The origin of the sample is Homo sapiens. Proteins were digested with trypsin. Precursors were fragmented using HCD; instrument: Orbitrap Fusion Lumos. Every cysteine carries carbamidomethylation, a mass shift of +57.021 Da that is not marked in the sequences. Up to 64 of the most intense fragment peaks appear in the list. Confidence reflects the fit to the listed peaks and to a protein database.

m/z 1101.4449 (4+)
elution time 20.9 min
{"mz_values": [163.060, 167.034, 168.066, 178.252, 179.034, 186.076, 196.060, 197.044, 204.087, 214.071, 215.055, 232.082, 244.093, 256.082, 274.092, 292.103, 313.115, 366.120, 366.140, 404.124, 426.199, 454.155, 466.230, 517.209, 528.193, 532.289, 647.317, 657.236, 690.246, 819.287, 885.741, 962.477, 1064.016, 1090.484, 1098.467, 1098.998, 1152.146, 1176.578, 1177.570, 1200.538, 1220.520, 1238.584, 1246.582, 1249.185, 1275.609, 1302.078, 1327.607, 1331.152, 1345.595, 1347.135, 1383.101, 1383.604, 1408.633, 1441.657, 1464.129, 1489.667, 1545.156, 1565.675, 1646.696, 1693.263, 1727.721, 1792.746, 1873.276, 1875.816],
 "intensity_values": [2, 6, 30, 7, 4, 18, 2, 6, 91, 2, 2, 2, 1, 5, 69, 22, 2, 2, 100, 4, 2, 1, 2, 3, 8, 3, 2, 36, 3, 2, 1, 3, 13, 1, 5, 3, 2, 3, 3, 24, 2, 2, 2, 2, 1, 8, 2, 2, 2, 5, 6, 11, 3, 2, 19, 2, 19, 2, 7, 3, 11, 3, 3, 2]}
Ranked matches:
1. DQCIVDDITYNVN(+2204.77)DTFHK as its M+1 isotope (90%)
Modifications: an N-glycan of composition HexNAc4Hex5NeuAc2 on N13 | Calculated mass: 4400.7518 Da | Share of listed intensity explained: 78% | Source protein: Fibronectin (FN1, P02751) | Residues: 516-533 | Taxon: Homo sapiens | Observed mass: 4401.750 Da (M+1 peak)
Annotated peaks: oxonium HexHexNAc at 366.140, oxonium HexNAc at 204.087, oxonium NeuAc-H2O at 274.092, oxonium HexHexNAcNeuAc at 657.236, oxonium HexNAc-2H2O at 168.066, Y1++ at 1200.538, oxonium NeuAc at 292.103, Y4++ at 1464.129, Y5++ at 1545.156, oxonium HexNAc-H2O at 186.076, Y3++ M+1 at 1383.604, oxonium Hex2HexNAc at 528.193, Y2++ at 1302.078, Y3++ at 1383.101, b3+ at 404.124, Y0++ at 1098.998, y4+ at 532.289, b4+ at 517.209, y5+ at 647.317, y10+ at 1238.584, b2+ at 244.093